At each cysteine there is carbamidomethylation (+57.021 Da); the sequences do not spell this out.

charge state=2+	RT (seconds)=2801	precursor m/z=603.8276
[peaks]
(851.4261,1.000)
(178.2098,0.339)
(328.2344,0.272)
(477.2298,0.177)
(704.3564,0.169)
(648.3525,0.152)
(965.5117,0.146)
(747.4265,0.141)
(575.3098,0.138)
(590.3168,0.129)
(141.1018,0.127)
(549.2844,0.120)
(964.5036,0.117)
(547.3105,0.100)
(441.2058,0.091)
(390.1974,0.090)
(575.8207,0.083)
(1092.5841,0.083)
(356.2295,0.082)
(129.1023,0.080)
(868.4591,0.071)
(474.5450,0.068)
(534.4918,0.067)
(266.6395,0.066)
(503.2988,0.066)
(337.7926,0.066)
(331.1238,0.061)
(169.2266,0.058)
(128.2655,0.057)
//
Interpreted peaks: [(390.1974, "y(4)"), (477.2298, "y(5)"), (590.3168, "y(6)"), (704.3564, "y(7)"), (851.4261, "y(8)"), (964.5036, "y(9)"), (356.2295, "b(2)"), (503.2988, "b(3)"), (129.1023, "y(1)-18"), (328.2344, "a(2)"), (331.1238, "internal SGGE")]
Possible sequences:
1. K(+114.04)IFNLSGGEK	99%
Modifications: a diglycine remnant of ubiquitin on K1
Formula: C53H87N15O17
Calculated mass: 1205.6404 Da
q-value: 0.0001
Observed mass: 1205.641 Da
Stretches of unproven order: G7-K10

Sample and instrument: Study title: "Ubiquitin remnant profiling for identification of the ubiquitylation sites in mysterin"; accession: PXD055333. Organism(s): Homo sapiens. Recorded for this sample: strain: HEK293T; material: cells; genotype: mysterin RING finger and RZ finger mutant (H4014N/H4509A) overexpression; extract: K-ε-GG ubiquitin remnant peptide enrichment. Digestion enzyme: trypsin. The instrument was Orbitrap Fusion Lumos, and the fragmentation method was HCD.